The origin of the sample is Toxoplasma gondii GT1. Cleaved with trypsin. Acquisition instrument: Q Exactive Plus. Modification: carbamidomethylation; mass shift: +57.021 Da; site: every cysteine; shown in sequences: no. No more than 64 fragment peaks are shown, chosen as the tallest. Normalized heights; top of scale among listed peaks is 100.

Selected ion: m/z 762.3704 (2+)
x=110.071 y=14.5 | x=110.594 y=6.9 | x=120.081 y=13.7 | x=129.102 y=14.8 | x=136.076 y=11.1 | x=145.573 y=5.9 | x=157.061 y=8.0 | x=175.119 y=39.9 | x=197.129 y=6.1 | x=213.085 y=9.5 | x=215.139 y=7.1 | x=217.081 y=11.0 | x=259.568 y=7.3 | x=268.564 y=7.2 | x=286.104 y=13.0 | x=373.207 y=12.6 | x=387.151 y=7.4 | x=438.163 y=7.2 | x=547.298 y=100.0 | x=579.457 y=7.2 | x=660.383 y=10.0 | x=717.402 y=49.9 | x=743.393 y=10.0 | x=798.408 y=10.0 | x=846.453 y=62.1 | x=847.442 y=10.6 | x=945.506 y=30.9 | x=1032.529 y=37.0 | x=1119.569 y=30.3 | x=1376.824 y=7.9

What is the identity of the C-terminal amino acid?
That is arginine (R).

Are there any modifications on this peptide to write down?
No, there is none to report.

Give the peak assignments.
m/z 120.081: F immonium
m/z 157.061: b2-H2O
m/z 175.119: y1
m/z 217.081: int(SE)
m/z 286.104: b3-H2O
m/z 387.151: b4-H2O
m/z 547.298: y4
m/z 660.383: y5
m/z 717.402: y6
m/z 846.453: y7
m/z 945.506: y8
m/z 1032.529: y9
m/z 1119.569: y10

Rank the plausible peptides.
* SSETSSVEGLPQFR (99%)

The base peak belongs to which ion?
The signal at m/z 547.298 corresponds to y4, namely the last 4 residues (PQFR), charge 1+.

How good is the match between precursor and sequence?
The calculated m/z comes out at 762.3705, for an error of -0.1 ppm.

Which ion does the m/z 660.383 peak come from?
That's y5 at m/z 660.383, in other words the last 5 residues (LPQFR), charge 1+.